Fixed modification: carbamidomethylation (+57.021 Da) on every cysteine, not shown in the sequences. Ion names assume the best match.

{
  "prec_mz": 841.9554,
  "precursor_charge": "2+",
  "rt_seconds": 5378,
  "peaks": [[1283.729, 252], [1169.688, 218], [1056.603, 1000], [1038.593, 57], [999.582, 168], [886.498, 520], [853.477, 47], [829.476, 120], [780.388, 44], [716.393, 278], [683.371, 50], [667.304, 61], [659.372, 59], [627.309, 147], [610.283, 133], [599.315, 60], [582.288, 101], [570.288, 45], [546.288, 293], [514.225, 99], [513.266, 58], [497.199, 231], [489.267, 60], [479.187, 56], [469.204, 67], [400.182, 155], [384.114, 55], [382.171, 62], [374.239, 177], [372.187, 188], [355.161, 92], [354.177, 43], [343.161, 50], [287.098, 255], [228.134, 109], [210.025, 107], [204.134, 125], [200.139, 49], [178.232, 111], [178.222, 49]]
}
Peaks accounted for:
mz,ion
204.134,y2 +GK
374.239,y4 +GI
489.267,y5 +D
546.288,y6 +G
659.372,y7 +I
716.393,y8 +G
829.476,y9 +L
886.498,y10 +G
999.582,y11 +L
1056.603,y12 +G
1169.688,y13 +I
1283.729,y14 +N
287.098,b4
400.182,b5 +I
514.225,b6 +N
627.309,b7 +I
1038.593,y12-H2O
382.171,b5-H2O
497.199,b6-NH3
610.283,b7-NH3
667.304,b8-NH3
780.388,b9-NH3
372.187,a5
599.315,a7
200.139,int. IN-CO
228.134,int. IN
343.161,int. DIN
Peptide matches:
1) GGGDINIGLGLGIGDGIGK, 0.99
Modifications: none | Molecular formula: C72H123N21O25 | Monoisotopic mass: 1681.8999 Da | Precursor mass error: -2.2 ppm | Share of listed intensity explained: 85% | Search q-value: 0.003 | Specificity: one end was not made by the enzyme | Order not fixed by the main ion series: G1-D4, G16-I17, G18-K19

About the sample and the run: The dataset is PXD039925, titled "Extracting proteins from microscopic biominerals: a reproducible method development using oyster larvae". Source organism: Magallana hongkongensis. Experimental condition: material: larval shell; time: larva. enzyme=trypsin. The mass spectrometer used was Orbitrap Fusion Lumos, with HCD as the fragmentation method.